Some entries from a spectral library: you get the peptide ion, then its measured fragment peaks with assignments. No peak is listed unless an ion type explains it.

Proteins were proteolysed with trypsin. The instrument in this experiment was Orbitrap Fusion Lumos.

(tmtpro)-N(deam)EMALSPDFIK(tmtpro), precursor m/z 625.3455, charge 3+
120.080 8 imm F
185.091 8 SP internal
213.086 34 PD internal
300.118 11 SPD internal
305.214 9 tag ion
360.155 18 PDF internal
420.241 31 b1
451.319 100 y1
462.279 9 y5^2
549.282 26 b2
564.404 44 y2
652.326 3 a3
680.323 38 b3
711.472 27 y3
723.366 7 a4
751.360 80 b4
826.500 20 y4
864.444 32 b5
923.549 13 y5
933.466 9 b6-H2O
951.473 20 b6
1010.577 4 y6
How sure: 99%